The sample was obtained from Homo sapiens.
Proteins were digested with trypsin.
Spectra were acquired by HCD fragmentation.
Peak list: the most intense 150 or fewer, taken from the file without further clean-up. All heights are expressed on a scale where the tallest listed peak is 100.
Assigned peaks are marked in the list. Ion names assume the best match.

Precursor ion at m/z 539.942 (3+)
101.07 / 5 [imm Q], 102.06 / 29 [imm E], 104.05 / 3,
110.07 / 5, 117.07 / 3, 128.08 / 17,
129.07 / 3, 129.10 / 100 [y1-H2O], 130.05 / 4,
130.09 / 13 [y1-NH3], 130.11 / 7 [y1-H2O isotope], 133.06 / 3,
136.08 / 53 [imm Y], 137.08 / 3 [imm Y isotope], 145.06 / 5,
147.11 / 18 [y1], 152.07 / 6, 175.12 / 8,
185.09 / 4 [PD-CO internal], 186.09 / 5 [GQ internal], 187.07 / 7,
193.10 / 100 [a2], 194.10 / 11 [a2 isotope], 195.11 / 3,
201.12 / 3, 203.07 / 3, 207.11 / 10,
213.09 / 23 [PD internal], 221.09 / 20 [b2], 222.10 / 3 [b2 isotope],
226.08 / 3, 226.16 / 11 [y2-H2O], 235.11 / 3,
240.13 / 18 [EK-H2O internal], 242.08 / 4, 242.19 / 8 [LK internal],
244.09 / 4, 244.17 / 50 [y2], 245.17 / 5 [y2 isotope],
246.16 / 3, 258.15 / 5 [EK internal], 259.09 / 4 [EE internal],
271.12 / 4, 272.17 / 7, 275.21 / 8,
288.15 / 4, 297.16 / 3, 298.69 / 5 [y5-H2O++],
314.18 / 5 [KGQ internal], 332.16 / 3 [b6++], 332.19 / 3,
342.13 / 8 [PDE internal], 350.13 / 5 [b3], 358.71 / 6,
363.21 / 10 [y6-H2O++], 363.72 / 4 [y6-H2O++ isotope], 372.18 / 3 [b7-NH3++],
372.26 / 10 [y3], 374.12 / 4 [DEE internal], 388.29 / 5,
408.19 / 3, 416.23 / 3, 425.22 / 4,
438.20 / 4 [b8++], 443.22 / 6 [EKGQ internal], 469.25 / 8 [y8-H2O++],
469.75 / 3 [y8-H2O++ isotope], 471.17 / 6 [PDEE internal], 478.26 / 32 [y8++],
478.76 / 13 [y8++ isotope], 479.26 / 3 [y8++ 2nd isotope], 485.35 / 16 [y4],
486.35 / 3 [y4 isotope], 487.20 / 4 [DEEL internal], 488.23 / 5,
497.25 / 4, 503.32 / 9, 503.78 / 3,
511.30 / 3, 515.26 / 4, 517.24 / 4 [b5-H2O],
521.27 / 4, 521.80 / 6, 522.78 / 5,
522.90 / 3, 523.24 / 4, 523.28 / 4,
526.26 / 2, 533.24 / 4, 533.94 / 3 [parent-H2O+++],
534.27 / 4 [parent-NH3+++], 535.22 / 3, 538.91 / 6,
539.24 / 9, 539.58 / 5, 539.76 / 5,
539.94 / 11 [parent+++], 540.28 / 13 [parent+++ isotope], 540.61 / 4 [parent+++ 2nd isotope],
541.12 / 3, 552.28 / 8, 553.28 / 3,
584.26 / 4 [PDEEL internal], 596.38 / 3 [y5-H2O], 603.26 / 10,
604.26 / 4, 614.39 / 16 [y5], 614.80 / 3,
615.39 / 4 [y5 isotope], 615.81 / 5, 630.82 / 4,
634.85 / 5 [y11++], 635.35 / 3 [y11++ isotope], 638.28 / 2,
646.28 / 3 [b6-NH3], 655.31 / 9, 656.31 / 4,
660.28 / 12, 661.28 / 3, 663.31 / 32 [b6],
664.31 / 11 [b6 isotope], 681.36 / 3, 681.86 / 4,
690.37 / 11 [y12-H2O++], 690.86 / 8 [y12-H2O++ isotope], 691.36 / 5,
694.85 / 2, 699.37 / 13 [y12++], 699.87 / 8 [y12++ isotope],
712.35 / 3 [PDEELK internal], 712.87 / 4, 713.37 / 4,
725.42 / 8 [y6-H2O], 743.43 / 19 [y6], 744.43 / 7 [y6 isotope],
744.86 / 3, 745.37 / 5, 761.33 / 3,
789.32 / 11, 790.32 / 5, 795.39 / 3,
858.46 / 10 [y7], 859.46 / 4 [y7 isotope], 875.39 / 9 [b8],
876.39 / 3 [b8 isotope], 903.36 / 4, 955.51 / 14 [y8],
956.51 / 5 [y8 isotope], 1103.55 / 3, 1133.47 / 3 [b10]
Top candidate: GYEKGQPDEELKPK
Match confidence: 0.99
Close rivals: none
Molecular formula: C71H112N18O25
Theoretical neutral mass: 1616.8046 Da
Explained intensity: 71%
Protein's organism: Homo sapiens
Neutral mass: 1616.804 Da